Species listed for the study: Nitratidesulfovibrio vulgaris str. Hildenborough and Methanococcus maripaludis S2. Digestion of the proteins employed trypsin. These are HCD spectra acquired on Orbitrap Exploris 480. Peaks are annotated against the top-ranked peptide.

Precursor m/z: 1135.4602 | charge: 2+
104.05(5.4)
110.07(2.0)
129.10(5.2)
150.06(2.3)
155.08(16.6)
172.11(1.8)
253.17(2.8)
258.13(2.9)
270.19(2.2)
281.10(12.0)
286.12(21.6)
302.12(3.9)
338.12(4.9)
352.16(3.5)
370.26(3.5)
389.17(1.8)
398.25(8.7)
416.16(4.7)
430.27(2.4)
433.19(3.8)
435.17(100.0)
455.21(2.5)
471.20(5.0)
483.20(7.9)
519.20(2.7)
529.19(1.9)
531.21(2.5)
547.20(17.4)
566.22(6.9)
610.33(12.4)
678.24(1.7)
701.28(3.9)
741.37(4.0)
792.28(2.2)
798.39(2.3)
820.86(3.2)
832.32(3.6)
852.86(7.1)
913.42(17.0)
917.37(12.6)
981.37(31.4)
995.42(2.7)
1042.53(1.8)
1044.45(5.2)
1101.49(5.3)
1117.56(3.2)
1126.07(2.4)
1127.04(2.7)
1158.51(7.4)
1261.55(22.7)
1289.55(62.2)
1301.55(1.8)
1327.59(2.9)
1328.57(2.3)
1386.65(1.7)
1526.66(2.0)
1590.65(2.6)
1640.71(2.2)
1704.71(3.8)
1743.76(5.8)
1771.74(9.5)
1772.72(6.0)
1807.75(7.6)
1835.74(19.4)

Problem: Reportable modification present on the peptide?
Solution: Yes, it has oxidation on M16.

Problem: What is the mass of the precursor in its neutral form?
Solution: First m/z − 1.00728, then × 2: 2268.906 Da.

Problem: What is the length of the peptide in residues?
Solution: 23 residues.

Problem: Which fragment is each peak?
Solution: 150.06 y1; 281.10 y2; 338.12 y3; 435.17 y4; 566.22 y5; 981.37 y10; 270.19 b2; 398.25 b4; 610.33 b6; 741.37 b7; 798.39 b8; 913.42 b9; 1044.45 b10; 1101.49 b11; 1158.51 b12; 1289.55 b13; 1590.65 b16; 1704.71 b18; 852.86 b18++; 1835.74 b19; 995.42 b21++; 917.37 y10-CH4SO; 253.17 b2-NH3; 1526.66 b16-CH4SO; 1640.71 b18-CH4SO; 1771.74 b19-CH4SO; 370.26 a4; 1261.55 a13; 1807.75 a19; 155.08 internal PG; 286.12 internal GMP; 302.12 internal PGM[Oxidation]; 416.16 internal PGM[Oxidation]GG; 547.20 internal PGM[Oxidation]GGM; 104.05 immonium M

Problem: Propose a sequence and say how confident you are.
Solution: {"LRGAPDMGDMGGMPGM[Oxidation]GGMPGMM": "confident, 99%"}

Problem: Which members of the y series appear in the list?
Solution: y1, y2, y3, y4, y5 and y10.